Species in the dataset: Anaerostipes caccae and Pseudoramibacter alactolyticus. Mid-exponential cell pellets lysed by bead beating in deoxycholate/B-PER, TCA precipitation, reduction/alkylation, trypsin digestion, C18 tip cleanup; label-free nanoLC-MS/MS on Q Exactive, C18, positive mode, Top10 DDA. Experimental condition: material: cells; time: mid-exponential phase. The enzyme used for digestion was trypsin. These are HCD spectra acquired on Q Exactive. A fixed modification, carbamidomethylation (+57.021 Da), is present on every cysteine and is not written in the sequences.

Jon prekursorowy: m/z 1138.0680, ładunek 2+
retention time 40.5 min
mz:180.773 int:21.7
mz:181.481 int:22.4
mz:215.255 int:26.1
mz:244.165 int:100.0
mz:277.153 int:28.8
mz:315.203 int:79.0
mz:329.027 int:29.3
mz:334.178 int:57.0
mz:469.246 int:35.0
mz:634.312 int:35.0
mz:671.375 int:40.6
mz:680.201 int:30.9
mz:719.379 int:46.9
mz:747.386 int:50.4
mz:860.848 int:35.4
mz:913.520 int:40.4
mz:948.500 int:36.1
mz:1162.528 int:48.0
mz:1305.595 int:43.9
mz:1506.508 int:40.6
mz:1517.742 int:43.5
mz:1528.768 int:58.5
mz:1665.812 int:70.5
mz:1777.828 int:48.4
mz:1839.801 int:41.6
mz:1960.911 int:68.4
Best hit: IYGYLHDNGETVELGALDAPK
Reliability: 90%
Other possibilities: none close
Molecular formula: C102H155N25O34; Calculated monoisotopic mass: 2274.1168 Da; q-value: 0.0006; Organism: Pseudoramibacter alactolyticus; Precursor neutral mass: 2274.121 Da
Ions assigned: 244.165 = y2, 277.153 = b2, 315.203 = y3, 334.178 = b3, 671.375 = y7, 747.386 = b6, 1162.528 = b10, 1528.768 = y15, 1665.812 = y16, 1960.911 = b18